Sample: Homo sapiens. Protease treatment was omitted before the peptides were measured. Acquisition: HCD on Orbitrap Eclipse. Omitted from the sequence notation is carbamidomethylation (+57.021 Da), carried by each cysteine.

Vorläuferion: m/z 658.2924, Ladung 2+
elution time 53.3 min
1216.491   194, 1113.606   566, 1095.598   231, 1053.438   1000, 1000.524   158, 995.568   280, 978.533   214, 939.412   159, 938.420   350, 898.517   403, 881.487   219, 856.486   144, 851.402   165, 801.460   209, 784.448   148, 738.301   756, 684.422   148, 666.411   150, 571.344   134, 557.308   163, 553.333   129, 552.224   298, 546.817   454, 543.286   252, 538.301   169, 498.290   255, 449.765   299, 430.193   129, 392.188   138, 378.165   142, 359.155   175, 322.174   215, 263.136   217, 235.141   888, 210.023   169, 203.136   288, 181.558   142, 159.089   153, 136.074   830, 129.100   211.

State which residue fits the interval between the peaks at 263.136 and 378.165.
Observed 115.029, residue mass 115.027, matched to aspartate (D).

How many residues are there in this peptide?
The peptide is 10 residues long.

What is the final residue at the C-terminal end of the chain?
It is lysine (K).

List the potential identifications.
VYDSIWCNMK
Probability correct: 99%

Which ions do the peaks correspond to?
y1-H2O+: 129.100
imm. Y: 136.074
imm. W: 159.089
a2+: 235.141
b2+: 263.136
b3+: 378.165
y3+: 392.188
y4+: 552.224
y5+: 738.301
y6+: 851.402
y7+: 938.420
y8+: 1053.438
y9+: 1216.491

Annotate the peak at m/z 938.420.
mz=938.420; ion=y7+; description=the last 7 residues (SIWCNMK), charge 1+

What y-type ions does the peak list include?
y3, y4, y5, y6, y7, y8 and y9.

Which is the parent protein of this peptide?
Mammaglobin-B (SCGB2A1, O75556), residues 84 to 93.

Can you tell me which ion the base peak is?
m/z: 1053.438 | Ion: y8+ | Description: the last 8 residues (DSIWCNMK), charge 1+